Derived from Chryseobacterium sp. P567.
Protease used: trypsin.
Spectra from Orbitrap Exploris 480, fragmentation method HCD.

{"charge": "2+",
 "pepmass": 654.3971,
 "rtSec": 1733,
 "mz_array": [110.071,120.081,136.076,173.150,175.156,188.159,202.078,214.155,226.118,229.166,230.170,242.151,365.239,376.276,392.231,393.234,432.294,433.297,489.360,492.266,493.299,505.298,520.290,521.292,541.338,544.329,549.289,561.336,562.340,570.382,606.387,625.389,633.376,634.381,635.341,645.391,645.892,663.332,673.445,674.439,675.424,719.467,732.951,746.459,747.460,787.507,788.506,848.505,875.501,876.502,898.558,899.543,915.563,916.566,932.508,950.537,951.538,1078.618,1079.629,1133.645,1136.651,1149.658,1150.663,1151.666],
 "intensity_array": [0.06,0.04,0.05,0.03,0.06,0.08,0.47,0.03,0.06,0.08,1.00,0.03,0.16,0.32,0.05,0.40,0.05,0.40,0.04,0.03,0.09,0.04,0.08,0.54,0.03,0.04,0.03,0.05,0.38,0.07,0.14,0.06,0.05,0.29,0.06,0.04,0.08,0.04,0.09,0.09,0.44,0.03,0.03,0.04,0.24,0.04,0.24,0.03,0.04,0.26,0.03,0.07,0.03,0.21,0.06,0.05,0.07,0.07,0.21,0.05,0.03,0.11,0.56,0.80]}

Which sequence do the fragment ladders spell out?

The precursor's neutral mass is 1306.780 Da, given m/z 654.3971 and charge 2+.

Reading the y ions from the C-terminus, with water plus a proton (19.018) as the start:
y1 376.276: +357.258 = K(+229.16)
y2 433.297: +57.021 = G
y3 562.340: +129.043 = E
y4 675.424: +113.084 = L/I
y5 788.506: +113.082 = L/I
y ion 1151.666: +363.160 = a stretch of undetermined residues
Interval from the last y ion to the full peptide (MH+): 156.12 = R

b ladder from the N-terminus, baseline proton = 1.007:
b ion 520.290: +519.283 = a stretch of undetermined residues
b ion 633.376: +113.086 = L/I
b ion 746.459: +113.083 = L/I
b ion 875.501: +129.042 = E
b ion 932.508: +57.007 = G
Going from the last b ion to the whole peptide (MH+ minus water): 357.27 = K(+229.16)

These singly charged ions give only part of the sequence: R<363.160>LLEGK[TMT6plex]. Any L could be I.

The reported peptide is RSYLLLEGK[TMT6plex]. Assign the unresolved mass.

- SYL: calculated 363.179, observed 363.160
Its calculated mass is 1306.781 Da, and the precursor gives 1306.780.

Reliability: firm, 99%
Peak identities:
376.28  y1 +K[TMT6plex]
433.30  y2 +G
562.34  y3 +E
675.42  y4 +L
788.51  y5 +L
1151.67  y8 +SYL
520.29  b4
633.38  b5 +L
746.46  b6 +L
875.50  b7 +E
932.51  b8 +G
544.33  y3-18
645.39  parent-18(2+)
645.89  parent-17(2+)
136.08  Imm-Y
230.17  tag ion